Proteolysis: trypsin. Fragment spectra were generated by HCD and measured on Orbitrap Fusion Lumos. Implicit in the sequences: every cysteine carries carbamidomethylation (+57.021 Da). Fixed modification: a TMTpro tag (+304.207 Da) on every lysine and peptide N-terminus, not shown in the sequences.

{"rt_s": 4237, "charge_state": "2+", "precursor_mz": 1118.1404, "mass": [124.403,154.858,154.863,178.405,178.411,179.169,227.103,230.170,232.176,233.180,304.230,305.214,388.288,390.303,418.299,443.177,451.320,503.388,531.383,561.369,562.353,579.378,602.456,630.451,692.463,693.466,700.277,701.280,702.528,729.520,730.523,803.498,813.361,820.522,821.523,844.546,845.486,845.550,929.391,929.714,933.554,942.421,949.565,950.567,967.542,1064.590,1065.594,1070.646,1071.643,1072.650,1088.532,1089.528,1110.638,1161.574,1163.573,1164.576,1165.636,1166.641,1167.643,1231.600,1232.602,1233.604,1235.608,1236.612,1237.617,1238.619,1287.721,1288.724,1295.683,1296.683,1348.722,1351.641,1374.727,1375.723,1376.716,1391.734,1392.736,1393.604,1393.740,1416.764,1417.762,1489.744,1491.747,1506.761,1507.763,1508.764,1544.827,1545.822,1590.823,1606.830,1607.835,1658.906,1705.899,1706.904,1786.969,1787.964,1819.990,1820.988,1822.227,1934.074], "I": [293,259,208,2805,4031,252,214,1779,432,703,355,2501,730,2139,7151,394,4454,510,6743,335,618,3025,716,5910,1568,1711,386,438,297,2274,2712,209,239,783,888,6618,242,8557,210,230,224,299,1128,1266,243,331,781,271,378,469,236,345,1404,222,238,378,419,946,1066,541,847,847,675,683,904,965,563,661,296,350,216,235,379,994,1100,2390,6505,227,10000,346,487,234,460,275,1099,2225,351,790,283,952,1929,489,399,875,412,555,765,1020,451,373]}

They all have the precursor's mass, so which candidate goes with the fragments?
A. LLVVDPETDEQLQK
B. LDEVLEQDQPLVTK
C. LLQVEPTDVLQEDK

It is A, LLVVDPETDEQLQK.

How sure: 0.99
Annotation:
mz,ion
451.32,y1 +K
579.38,y2 +Q
692.46,y3 +L
820.52,y4 +Q
949.57,y5 +E
1064.59,y6 +D
1165.64,y7 +T
1391.73,y9 +PE
1506.76,y10 +D
418.30,b1 +L
531.38,b2 +L
630.45,b3 +V
729.52,b4 +V
844.55,b5 +D
1070.65,b7 +PE
561.37,y2-H2O
562.35,y2-NH3
803.50,y4-NH3
1489.74,y10-NH3
390.30,a1
503.39,a2
602.46,a3
443.18,DPET internal
700.28,PETDEQ internal
305.21,intact tag
950.57,y5 M+1